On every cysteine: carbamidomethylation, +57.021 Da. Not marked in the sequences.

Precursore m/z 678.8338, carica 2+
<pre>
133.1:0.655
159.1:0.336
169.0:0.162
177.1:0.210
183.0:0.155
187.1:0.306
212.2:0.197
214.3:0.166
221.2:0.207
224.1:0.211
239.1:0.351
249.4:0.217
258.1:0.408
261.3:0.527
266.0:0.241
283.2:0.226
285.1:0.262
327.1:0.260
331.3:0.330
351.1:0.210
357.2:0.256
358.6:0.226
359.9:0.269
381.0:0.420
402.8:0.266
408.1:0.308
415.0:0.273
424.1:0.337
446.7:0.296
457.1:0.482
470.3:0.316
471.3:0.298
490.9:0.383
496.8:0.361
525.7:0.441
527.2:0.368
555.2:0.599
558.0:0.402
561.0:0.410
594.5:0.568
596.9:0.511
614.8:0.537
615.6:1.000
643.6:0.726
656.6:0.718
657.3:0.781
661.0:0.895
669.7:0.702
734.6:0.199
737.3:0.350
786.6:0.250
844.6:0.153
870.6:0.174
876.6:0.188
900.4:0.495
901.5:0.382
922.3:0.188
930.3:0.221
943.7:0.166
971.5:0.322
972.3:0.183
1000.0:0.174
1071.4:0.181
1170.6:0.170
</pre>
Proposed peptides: {"DAAQALMTFFNK": "99%"}
Molecular formula: C61H93N15O18S
Precursor error: -1.0 ppm
Explained intensity: 22%
Bonds covered: 7 of 11
Taxon: Homo sapiens
Residues whose order the peaks leave open: D1-A2, L6-T8, N11-K12
Ion assignments:
<pre>
133.1:0.655 <n/a>
159.1:0.336 <a2>
169.0:0.162 <b2-H2O>
177.1:0.210 <n/a>
183.0:0.155 <n/a>
187.1:0.306 <b2>
212.2:0.197 <n/a>
214.3:0.166 <n/a>
221.2:0.207 <n/a>
224.1:0.211 <n/a>
239.1:0.351 <n/a>
249.4:0.217 <n/a>
258.1:0.408 <b3>
261.3:0.527 <y2>
266.0:0.241 <n/a>
283.2:0.226 <n/a>
285.1:0.262 <n/a>
327.1:0.260 <n/a>
331.3:0.330 <n/a>
351.1:0.210 <n/a>
357.2:0.256 <n/a>
358.6:0.226 <n/a>
359.9:0.269 <n/a>
381.0:0.420 <n/a>
402.8:0.266 <n/a>
408.1:0.308 <y3>
415.0:0.273 <n/a>
424.1:0.337 <n/a>
446.7:0.296 <n/a>
457.1:0.482 <b5>
470.3:0.316 <n/a>
471.3:0.298 <n/a>
490.9:0.383 <n/a>
496.8:0.361 <n/a>
525.7:0.441 <n/a>
527.2:0.368 <n/a>
555.2:0.599 <y4>
558.0:0.402 <n/a>
561.0:0.410 <n/a>
594.5:0.568 <n/a>
596.9:0.511 <n/a>
614.8:0.537 <n/a>
615.6:1.000 <n/a>
643.6:0.726 <n/a>
656.6:0.718 <n/a>
657.3:0.781 <n/a>
661.0:0.895 <n/a>
669.7:0.702 <precursor-H2O 2+>
734.6:0.199 <n/a>
737.3:0.350 <n/a>
786.6:0.250 <n/a>
844.6:0.153 <n/a>
870.6:0.174 <n/a>
876.6:0.188 <n/a>
900.4:0.495 <y7>
901.5:0.382 <n/a>
922.3:0.188 <n/a>
930.3:0.221 <n/a>
943.7:0.166 <n/a>
971.5:0.322 <y8>
972.3:0.183 <y8 isotope>
1000.0:0.174 <n/a>
1071.4:0.181 <n/a>
1170.6:0.170 <y10>
</pre>

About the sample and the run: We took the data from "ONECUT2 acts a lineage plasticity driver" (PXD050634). Sampled organism(s): Homo sapiens. Experimental condition: treatment: Myc-Trap pull-down (bait ONECUT2-myc); extract: Myc-Trap immunoprecipitate, in-gel tryptic digest. The proteins underwent trypsin digestion. Spectra from Orbitrap Fusion Lumos. Low-resolution MS/MS; allow 0.5 m/z on fragment masses.